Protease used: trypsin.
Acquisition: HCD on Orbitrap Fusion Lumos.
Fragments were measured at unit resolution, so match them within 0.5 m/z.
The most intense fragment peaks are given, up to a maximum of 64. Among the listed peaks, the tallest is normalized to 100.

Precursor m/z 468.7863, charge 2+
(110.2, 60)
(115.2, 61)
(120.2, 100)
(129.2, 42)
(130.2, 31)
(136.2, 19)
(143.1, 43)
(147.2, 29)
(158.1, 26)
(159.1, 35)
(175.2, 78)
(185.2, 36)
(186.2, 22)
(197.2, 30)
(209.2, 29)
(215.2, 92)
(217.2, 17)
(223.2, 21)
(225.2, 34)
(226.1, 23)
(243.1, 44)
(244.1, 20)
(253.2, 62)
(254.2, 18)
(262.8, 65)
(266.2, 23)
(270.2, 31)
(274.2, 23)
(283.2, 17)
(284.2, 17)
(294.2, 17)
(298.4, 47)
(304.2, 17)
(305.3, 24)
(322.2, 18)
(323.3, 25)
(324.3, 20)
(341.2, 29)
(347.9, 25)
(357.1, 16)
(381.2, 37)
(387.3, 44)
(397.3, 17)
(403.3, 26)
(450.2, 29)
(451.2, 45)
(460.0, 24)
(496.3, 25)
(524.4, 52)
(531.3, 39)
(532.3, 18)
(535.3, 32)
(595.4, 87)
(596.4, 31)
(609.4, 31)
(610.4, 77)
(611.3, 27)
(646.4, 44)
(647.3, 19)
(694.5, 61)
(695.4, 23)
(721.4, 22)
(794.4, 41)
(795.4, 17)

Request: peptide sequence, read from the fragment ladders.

For the precursor at m/z 468.7863 in charge state 2+, the neutral mass is 935.558 Da.

y-ion ladder, read starting at the C-terminus, from H2O plus a proton (19.018):
y1 175.2: +156.2 = R
y2 274.2: +99.0 = V
y3 387.3: +113.1 = L/I
y4 524.4: +137.1 = H
y5 595.4: +71.0 = A
y6 694.5: +99.1 = V
Going from the last y ion to the whole peptide (MH+): 242.1 = a gap that fits E + L/I, or K/Q + N (order open)

What the steps support is [242.1]VAHLVR; they leave the rest open. Any L could be I.

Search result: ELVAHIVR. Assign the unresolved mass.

242.1 Da is EL, whose residues add up to 242.127.
Total: 935.555 Da calculated, 935.558 Da from the precursor.

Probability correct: 99%
Fragment assignments: 110.2 (Imm-H), 158.1 (y1-NH3), 175.2 (y1), 215.2 (a2), 225.2 (b2-H2O), 243.1 (b2), 262.8 (y4^2), 274.2 (y2), 298.4 (y5^2), 347.9 (y6^2), 387.3 (y3), 460.0 (precursor-H2O^2), 524.4 (y4), 595.4 (y5), 596.4 (y5 iso1), 694.5 (y6), 695.4 (y6 iso1)